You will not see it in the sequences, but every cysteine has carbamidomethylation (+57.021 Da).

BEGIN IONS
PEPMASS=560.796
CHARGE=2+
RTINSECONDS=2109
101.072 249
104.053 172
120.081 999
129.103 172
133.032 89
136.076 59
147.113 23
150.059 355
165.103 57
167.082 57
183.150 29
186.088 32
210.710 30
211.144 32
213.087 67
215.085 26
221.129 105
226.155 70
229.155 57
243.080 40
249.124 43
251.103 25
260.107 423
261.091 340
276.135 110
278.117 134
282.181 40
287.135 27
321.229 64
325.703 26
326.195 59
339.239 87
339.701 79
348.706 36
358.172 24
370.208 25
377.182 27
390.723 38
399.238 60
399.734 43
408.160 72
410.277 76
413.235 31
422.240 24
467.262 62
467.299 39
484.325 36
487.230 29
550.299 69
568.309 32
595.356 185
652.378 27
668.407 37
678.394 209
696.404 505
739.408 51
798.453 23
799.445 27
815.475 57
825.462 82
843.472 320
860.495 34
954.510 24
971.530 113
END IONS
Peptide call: KPLAGQTFQM
Chance of being right: 0.99
Also possible: none
Modified residues: none
Formula: C50H81N13O14S
Monoisotopic mass: 1119.5747 Da
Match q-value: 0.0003
Observed mass: 1119.577 Da
Termini: one end was not made by the enzyme
Annotated peaks:
101.072 → immonium Q
104.053 → immonium M
120.081 → immonium F
150.059 → y1
183.150 → PL-28 internal
186.088 → GQ internal
211.144 → PL internal
221.129 → TF-28 internal
226.155 → b2
249.124 → TF internal
260.107 → y2-18
261.091 → y2-17
276.135 → FQ internal
278.117 → y2
282.181 → PLA internal
287.135 → GQT internal
321.229 → b3-18
339.239 → b3
339.701 → b7-18^2
348.706 → b7^2
358.172 → AGQT internal
370.208 → LAGQ internal
377.182 → QTF internal
408.160 → y3-17
410.277 → b4
413.235 → b8-18^2
422.240 → b8^2
467.262 → PLAGQ internal
467.299 → b5
568.309 → PLAGQT internal
595.356 → b6
668.407 → a7
678.394 → b7-18
696.404 → b7
815.475 → a8
825.462 → b8-18
843.472 → b8
954.510 → b9-17
971.530 → b9

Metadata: Sample origin: Actinia fragacea. Sample conditions: extract: SDT buffer protein extract, trypsin digest. Proteins were cut into peptides with trypsin. The peptide ions were fragmented by HCD; the mass spectrometer was Q Exactive HF.